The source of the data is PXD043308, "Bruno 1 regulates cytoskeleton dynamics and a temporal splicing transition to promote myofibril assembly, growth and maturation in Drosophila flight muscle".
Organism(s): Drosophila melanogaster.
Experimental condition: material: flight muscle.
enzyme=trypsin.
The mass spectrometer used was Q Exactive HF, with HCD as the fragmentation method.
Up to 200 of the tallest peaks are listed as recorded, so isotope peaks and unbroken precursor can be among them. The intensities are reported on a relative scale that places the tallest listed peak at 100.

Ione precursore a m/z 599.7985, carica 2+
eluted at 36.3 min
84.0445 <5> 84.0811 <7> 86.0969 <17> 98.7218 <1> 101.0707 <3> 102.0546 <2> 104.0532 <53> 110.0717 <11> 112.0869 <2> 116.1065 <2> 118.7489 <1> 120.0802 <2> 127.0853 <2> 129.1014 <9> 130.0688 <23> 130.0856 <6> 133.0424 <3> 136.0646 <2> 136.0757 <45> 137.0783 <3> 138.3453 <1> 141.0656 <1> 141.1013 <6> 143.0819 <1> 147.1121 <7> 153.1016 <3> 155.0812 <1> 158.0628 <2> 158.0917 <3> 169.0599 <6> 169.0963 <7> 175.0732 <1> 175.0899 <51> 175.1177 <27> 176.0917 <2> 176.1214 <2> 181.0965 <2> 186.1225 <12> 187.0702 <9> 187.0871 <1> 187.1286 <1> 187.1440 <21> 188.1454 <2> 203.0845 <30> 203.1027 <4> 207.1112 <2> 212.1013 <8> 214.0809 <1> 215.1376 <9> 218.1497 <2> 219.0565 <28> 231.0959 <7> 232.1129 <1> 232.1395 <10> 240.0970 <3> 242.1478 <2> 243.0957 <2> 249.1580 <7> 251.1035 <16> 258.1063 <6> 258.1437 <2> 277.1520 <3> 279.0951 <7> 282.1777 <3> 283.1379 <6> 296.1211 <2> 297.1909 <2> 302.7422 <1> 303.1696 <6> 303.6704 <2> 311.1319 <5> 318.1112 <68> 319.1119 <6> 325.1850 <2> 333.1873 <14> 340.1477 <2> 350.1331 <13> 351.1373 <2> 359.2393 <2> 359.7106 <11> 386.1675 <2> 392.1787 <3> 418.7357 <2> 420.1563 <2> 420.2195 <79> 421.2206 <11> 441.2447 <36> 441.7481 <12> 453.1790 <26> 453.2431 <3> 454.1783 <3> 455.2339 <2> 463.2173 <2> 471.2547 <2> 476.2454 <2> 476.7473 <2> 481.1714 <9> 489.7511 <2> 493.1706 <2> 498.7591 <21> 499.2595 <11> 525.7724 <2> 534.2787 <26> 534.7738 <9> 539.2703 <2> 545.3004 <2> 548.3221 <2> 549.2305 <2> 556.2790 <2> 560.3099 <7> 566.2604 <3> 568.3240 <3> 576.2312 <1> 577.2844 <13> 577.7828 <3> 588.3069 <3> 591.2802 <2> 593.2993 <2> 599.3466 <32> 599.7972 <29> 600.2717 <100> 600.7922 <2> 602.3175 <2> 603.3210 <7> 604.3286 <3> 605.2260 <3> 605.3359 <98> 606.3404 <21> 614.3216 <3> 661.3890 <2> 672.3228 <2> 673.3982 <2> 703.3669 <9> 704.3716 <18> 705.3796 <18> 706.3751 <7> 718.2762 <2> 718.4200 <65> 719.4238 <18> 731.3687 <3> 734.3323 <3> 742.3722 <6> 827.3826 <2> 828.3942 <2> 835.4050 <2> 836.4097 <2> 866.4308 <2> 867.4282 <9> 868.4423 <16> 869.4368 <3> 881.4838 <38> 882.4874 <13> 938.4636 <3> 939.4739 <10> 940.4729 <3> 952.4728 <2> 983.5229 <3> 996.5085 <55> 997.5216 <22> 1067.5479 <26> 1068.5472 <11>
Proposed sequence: MADYLK(+57.02)STGR, very likely, 90%
Calculated monoisotopic mass: 1197.5812 Da; Mass error: +1.0 ppm; Matched intensity: 62%; Cleavages seen: 9 of 9; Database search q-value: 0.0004; Organism: Drosophila melanogaster; Measured neutral mass: 1197.582 Da; Order taken from the database: none
Assignments:
ion	m/z
L/I immonium	86.0969
M immonium	104.0532
R-NH3 immonium	112.0869
Y immonium	136.0757
Y immonium 13C	137.0783
y1-NH3	158.0917
a2	175.0899
y1	175.1177
a2 13C	176.0917
y1 13C	176.1214
int(AD)	187.0702
b2	203.0845
y2	232.1395
int(YL-CO)	249.1580
int(DY-CO)	251.1035
int(YL)	277.1520
int(DY)	279.0951
y5²⁺	303.1696
y5²⁺ 13C	303.6704
b3	318.1112
b3 13C	319.1119
y3	333.1873
int(ADY)	350.1331
int(ADY) 13C	351.1373
y6²⁺	359.7106
int(DYL)	392.1787
y4	420.2195
y4 13C	421.2206
y7²⁺	441.2447
y7²⁺ 13C	441.7481
a4	453.1790
a4 13C	454.1783
int(ADYL)	463.2173
b4	481.1714
y8-H2O²⁺	489.7511
y8²⁺	498.7591
y8²⁺ 13C	499.2595
y9²⁺	534.2787
y5-NH3	588.3069
p-NH3²⁺	591.2802
p²⁺	599.7972
y5	605.3359
y5 13C	606.3404
y6	718.4200
y6 13C	719.4238
y7	881.4838
y7 13C	882.4874
y8	996.5085
y9	1067.5479
y9 13C	1068.5472